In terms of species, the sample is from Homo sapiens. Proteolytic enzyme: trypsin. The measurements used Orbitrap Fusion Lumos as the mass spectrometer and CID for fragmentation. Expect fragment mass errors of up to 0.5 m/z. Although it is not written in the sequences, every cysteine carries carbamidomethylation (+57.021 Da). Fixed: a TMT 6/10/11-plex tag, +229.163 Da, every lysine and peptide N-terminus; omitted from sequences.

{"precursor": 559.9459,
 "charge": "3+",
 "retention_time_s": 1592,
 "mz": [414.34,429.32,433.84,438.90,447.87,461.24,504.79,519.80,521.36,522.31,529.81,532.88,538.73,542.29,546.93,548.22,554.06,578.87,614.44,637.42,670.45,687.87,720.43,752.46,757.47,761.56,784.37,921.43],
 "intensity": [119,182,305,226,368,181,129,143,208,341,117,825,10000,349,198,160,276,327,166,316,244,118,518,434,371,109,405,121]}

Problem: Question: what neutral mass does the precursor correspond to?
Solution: It is 1676.816 Da, since (m/z − 1.00728) × 3 gives that value.

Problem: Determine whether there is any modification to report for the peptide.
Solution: Yes, modified as follows: oxidation on M7.

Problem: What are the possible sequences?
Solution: LAQQSHM[Oxidation]DAFER (0.99)

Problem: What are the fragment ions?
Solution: 522.31 is y4+ | 637.42 is y5+ | 784.37 is y6+ | 921.43 is y7+ | 414.34 is b2+ | 542.29 is b3+ | 670.45 is b4+ | 757.47 is b5+ | 447.87 is b6++ | 521.36 is b7++ | 578.87 is b8++ | 752.46 is b11++ | 438.90 is b6-H2O++ | 554.06 is precursor-H2O+++

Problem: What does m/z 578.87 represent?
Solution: The peak at m/z 578.87 comes from b8++, that is, the first 8 residues (LAQQSHMD), charge 2+.